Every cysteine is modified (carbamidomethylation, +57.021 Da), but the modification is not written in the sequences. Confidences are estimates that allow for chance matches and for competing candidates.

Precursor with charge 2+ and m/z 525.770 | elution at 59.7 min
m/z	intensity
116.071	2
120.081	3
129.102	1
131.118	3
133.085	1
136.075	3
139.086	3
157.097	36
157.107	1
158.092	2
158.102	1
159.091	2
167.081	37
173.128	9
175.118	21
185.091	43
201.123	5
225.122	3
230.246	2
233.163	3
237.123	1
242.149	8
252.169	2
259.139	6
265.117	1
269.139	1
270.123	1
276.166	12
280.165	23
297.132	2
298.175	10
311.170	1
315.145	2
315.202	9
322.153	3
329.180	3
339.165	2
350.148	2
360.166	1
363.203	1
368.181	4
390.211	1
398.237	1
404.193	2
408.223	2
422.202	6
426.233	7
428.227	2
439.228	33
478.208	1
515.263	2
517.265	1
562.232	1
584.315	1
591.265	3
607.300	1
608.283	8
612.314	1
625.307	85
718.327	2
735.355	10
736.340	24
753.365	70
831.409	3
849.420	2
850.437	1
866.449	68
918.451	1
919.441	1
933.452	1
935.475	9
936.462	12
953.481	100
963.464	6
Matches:
- PSLQWYTR | secure
Modifications: none
Cleavages seen: 7 of 7
Source protein: Lactosylceramide alpha-2,3-sialyltransferase (ST3GAL5, Q9UNP4)
Residues: 45-52
Observed mass: 1049.525 Da
Residues whose order the peaks leave open: none
Explained peaks:
175.118: y1
276.166: y2
439.228: y3
625.307: y4
753.365: y5
866.449: y6
953.481: y7
185.091: b2
298.175: b3
426.233: b4
612.314: b5
157.107: y1-H2O
158.092: y1-NH3
259.139: y2-NH3
422.202: y3-NH3
607.300: y4-H2O
608.283: y4-NH3
735.355: y5-H2O
736.340: y5-NH3
368.181: y5-H2O 2+
849.420: y6-NH3
935.475: y7-H2O
936.462: y7-NH3
167.081: b2-H2O
280.165: b3-H2O
408.223: b4-H2O
157.097: a2
398.237: a4
584.315: a5
173.128: int(SL-CO)
201.123: int(SL)
237.123: int(YT-CO)
242.149: int(LQ)
265.117: int(YT)
311.170: int(SLQ-H2O)
315.145: int(QW)
322.153: int(WY-CO)
329.180: int(SLQ)
350.148: int(WY)
428.227: int(LQW)
478.208: int(QWY)
515.263: int(SLQW)
136.075: immonium Y
159.091: immonium W
158.102: a2 M+1

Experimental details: The sample derives from Homo sapiens. The digest was prepared with trypsin. Fragmentation by HCD.